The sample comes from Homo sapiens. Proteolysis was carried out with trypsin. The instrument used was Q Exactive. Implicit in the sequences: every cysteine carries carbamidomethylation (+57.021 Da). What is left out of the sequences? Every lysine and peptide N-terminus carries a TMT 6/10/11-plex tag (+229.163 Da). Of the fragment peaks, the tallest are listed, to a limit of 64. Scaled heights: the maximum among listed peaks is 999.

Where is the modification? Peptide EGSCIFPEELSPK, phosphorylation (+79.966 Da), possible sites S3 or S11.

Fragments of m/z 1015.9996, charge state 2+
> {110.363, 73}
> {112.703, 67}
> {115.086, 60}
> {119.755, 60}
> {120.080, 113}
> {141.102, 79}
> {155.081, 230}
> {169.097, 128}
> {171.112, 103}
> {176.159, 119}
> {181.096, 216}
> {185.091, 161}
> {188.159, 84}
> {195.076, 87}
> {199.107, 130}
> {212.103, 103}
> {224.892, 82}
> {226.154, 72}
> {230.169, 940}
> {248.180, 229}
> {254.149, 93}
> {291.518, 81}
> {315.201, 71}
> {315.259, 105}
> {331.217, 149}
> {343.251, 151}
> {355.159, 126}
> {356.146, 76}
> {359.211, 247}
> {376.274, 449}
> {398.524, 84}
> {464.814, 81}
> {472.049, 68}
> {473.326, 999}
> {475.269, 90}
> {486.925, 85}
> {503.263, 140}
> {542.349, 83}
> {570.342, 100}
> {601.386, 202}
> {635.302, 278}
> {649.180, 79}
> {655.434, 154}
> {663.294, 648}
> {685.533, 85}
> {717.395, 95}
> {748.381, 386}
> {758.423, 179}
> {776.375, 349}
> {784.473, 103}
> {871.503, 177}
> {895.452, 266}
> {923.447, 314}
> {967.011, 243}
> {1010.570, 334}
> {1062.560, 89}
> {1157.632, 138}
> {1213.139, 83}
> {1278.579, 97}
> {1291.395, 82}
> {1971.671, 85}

The modification lies on S11, hence EGSCIFPEELS[Phospho]PK. Placement on S11 fits b_4 at 663.294, b_5 at 776.375 and b_6 at 923.447; placement on S3 does not.

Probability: 99%
Explained peaks: 376.274 = y_1, 473.326 = y_2, 359.211 = b_1, 503.263 = b_3, 663.294 = b_4, 776.375 = b_5, 923.447 = b_6, 1278.579 = b_9, 542.349 = y_3-H3PO4, 655.434 = y_4-H3PO4, 784.473 = y_5-H3PO4, 1010.570 = y_7-H3PO4, 1157.632 = y_8-H3PO4, 331.217 = a_1, 475.269 = a_3, 635.302 = a_4, 748.381 = a_5, 895.452 = a_6, 967.011 = precursor-H3PO4++, 356.146 = int. PEE, 120.080 = imm F, 230.169 = intact tag